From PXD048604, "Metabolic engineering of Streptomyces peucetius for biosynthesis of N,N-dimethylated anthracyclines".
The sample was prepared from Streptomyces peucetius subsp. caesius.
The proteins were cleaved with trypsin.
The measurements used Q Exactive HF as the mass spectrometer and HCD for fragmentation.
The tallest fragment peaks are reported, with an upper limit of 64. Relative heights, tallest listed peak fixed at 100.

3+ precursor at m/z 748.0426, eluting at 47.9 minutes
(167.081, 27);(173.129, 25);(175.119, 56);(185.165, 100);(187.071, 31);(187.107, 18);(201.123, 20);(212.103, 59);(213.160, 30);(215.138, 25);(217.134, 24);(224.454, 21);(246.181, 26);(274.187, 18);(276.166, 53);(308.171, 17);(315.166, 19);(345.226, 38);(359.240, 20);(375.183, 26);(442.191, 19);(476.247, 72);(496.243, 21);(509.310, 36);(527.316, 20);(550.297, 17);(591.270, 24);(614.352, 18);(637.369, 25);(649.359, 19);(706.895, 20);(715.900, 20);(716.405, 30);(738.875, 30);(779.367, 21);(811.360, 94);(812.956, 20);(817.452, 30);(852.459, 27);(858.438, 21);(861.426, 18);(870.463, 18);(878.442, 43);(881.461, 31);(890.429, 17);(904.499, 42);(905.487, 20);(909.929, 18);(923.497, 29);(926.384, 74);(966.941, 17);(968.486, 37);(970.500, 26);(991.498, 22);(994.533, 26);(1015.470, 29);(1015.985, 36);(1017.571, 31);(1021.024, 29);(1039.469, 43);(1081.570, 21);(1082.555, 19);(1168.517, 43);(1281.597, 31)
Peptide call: LVPNTELGHLELN[Deamidated]GYDAETR, 99%
Calculated monoisotopic mass: 2241.0913 Da; Mass error: +6.5 ppm; Share of listed intensity explained: 37%; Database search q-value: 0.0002; Measured neutral mass: 2241.106 Da; Order not shown by the fragments: L1-V2, T5-H9, G14-Y15, A17-E18
Fragment annotation: y1 = 175.119, a2 = 185.165, b2 = 213.160, y2 = 276.166, int. LGH = 308.171, int. PNTE = 442.191, y4 = 476.247, y5 = 591.270, y7 = 811.360, y16^2 = 909.929, y8 = 926.384, y17^2 = 966.941, y18^2 = 1015.470, y9 = 1039.469, y10 = 1168.517, y11 = 1281.597